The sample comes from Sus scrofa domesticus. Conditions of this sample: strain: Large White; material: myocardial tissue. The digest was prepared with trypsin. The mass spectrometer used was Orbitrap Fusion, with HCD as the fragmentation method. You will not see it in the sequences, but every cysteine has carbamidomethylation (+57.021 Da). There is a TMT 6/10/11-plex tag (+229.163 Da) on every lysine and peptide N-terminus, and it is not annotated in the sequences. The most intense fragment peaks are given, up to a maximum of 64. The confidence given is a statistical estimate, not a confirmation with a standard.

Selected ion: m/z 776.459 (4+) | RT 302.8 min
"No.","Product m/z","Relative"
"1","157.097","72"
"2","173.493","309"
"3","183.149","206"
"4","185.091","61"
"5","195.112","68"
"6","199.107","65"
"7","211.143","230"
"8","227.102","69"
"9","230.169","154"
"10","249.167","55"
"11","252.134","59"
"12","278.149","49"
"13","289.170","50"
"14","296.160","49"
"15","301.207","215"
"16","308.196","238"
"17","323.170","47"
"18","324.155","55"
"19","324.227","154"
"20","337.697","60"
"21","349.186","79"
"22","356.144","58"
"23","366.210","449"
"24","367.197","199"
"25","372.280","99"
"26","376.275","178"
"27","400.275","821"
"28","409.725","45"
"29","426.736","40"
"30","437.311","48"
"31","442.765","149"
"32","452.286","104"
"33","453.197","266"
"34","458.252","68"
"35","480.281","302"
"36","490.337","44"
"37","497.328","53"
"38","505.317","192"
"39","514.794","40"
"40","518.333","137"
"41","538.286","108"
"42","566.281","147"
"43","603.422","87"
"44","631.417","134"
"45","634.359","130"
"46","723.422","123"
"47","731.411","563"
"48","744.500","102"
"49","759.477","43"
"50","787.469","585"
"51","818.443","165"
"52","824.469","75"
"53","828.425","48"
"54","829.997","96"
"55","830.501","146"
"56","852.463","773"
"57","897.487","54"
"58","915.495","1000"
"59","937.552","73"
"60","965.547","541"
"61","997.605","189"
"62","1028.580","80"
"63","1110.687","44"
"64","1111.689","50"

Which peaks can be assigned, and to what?
915.495 -> y6, 400.275 -> b2, 852.463 -> b6, 731.411 -> y4, 965.547 -> b7, 366.210 -> y4^2, 480.281 -> internal PPTAI, 453.197 -> internal PPEE, 308.196 -> internal IPP, 211.143 -> internal IP, 301.207 -> b1, 183.149 -> internal IP-CO, 367.197 -> internal PPTA, 505.317 -> y2, 376.275 -> y1, 818.443 -> y5, 324.227 -> internal IPL, 230.169 -> intact tag, 566.281 -> internal PPEEI, 830.501 -> y13^2+i, 518.333 -> internal PPIPL, 631.417 -> internal PPIPLL, 634.359 -> y3, 723.422 -> b5, 372.280 -> a2, 829.997 -> y13^2, 1028.580 -> y7, 824.469 -> a6, 937.552 -> a7, 157.097 -> internal PS-CO, 227.102 -> internal PE, 195.112 -> internal PP, 458.252 -> y6^2, 199.107 -> internal PT, 185.091 -> internal PS, 356.144 -> internal PEE, 324.155 -> internal PPE, 897.487 -> y6-H2O, 497.328 -> b3, 296.160 -> internal PPT, 278.149 -> internal PPT-H2O, 437.311 -> internal IPLL, 409.725 -> y5^2, 514.794 -> y7^2

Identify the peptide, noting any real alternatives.
AVPPEEIPPTAIPPIPLLLPSPEEK - confident, 99%

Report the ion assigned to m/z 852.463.
The ion observed at m/z 852.463 is b6. It represents the first 6 residues (AVPPEE), charge 1+.